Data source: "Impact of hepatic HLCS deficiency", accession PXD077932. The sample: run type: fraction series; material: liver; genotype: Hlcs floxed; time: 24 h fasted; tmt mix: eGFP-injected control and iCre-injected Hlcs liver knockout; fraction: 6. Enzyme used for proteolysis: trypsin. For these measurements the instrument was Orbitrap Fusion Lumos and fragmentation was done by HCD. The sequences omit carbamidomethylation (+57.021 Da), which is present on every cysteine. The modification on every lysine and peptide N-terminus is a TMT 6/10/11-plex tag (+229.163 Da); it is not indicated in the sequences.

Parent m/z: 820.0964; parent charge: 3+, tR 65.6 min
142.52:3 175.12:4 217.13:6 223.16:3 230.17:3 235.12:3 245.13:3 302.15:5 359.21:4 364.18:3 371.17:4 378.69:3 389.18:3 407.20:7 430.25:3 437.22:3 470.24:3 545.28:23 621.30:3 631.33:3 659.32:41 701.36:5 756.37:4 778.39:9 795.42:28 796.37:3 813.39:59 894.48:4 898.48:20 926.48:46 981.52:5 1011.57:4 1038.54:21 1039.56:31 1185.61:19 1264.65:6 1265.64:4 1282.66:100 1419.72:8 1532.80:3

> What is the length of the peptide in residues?
21 residues long.

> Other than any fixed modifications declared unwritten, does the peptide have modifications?
No modifications to list.

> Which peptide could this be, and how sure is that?
#1 EADNPGILHPFGSVPFGYGVR | 99%

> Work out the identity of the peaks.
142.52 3 none
175.12 4 y1
217.13 6 PF-CO internal
223.16 3 none
230.17 3 cleaved tag
235.12 3 HP internal
245.13 3 PF internal
302.15 5 PFG internal
359.21 4 b1
364.18 3 none
371.17 4 none
378.69 3 none
389.18 3 PFGS internal
407.20 7 none
430.25 3 b2
437.22 3 none
470.24 3 none
545.28 23 b3
621.30 3 PFGYGV internal
631.33 3 a4
659.32 41 b4
701.36 5 y13-H2O 2+
756.37 4 b5
778.39 9 y7-NH3
795.42 28 y7
796.37 3 b6-NH3
813.39 59 b6
894.48 4 y8
898.48 20 a7
926.48 46 b7
981.52 5 y9
1011.57 4 a8
1038.54 21 y10
1039.56 31 b8
1185.61 19 y11
1264.65 6 y12-H2O
1265.64 4 y12-NH3
1282.66 100 y12
1419.72 8 y13
1532.80 3 y14